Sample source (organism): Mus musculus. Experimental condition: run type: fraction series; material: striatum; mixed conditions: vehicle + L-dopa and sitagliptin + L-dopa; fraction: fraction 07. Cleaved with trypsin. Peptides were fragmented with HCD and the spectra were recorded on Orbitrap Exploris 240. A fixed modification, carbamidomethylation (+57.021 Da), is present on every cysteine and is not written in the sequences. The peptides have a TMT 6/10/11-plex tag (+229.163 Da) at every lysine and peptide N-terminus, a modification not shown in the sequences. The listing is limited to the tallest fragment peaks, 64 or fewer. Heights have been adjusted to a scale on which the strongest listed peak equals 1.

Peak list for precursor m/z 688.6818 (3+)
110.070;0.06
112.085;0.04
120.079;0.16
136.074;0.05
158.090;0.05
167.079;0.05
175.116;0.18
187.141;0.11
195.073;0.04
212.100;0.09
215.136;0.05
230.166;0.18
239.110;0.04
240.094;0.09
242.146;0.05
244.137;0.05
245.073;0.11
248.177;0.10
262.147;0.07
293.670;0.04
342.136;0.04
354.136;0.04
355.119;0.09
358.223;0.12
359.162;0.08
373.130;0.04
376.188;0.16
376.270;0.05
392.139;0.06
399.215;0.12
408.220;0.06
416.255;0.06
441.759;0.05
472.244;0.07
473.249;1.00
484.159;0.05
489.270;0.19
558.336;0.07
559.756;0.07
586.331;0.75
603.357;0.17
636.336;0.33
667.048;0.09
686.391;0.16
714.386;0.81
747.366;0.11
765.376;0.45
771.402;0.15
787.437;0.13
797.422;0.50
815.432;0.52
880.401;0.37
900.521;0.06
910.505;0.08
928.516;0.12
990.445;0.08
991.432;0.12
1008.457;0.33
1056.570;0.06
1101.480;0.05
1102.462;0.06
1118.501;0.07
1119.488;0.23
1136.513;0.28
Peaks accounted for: y1 +R = 175.116, y2 +S = 262.147, y3 +N = 376.188, y4 +L = 489.270, y5 +F = 636.336, y6 +E = 765.376, y7 +D = 880.401, y8 +Q = 1008.457, y9 +Q = 1136.513, b1 +Q = 358.223, b2 +D = 473.249, b3 +L = 586.331, b4 +Q = 714.386, b5 +T = 815.432, b6 +L = 928.516, b7 +Q = 1056.570, y1-NH3 = 158.090, y2-H2O = 244.137, y3-NH3 = 359.162, y4-NH3 = 472.244, y6-H2O = 747.366, y8-H2O = 990.445, y8-NH3 = 991.432, y9-H2O = 1118.501, y9-NH3 = 1119.488, y9-H2O++ = 559.756, b5-H2O = 797.422, b6-H2O = 910.505, a3 = 558.336, a4 = 686.391, a5 = 787.437, a6 = 900.521, internal-TL-CO = 187.141, internal-TL = 215.136, internal-LQ = 242.146, internal-DE = 245.073, internal-QDE-H2O = 355.119, internal-QDE = 373.130, internal-DEF = 392.139, immonium R-NH3 = 112.085, immonium F = 120.079, tag ion = 230.166
Proposed peptide: QDLQTLQQDEFLNSR (confidence 0.99)
Modified residues: only the fixed ones; Molecular formula: C85[13C]4H143N24[15N]O31; Intensity explained: 85%; Bond coverage: 14 of 14; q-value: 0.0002; Source protein: Aftiphilin (Aftph, Q80WT5); Taxon: Mus musculus